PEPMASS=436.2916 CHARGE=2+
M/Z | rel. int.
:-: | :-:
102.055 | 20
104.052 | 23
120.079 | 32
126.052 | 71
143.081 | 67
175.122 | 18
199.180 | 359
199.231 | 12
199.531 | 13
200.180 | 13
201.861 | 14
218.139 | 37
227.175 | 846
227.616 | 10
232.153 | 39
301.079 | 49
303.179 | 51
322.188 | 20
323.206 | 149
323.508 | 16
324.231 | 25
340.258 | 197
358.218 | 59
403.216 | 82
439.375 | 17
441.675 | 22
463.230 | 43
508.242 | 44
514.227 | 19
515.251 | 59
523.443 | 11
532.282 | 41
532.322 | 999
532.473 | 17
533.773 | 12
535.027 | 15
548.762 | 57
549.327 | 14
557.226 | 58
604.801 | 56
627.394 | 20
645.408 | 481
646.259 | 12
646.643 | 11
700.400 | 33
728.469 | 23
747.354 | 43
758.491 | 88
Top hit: LLLPLFR
Probability correct: 0.50
Other contenders: ILLPLFR (prob. 0.50)
Precursor neutral mass: 870.569 Da
What each peak is (best match): 175.122 [y(1)], 322.188 [y(2)], 532.322 [y(4)], 645.408 [y(5)], 323.206 [y(5)++], 758.491 [y(6)], 227.175 [b(2)], 340.258 [b(3)], 199.180 [a(2)], 120.079 [F immonium]

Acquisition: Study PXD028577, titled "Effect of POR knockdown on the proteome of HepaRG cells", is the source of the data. The biological source of the sample is Homo sapiens. Proteomic effects of CRISPR/Cas9-mediated POR knockdown in the human hepatic cell line HepaRG were studied. Two independent POR knockdown lines were compared with a vector control line using label-free LC-MS/MS, with three biological replicates each. The sample: strain: HepaRG; material: differentiated HepaRG cells; genotype: vector control. Protease for the digest: trypsin. The mass spectrometer was 6550 iFunnel Q-TOF LC/MS.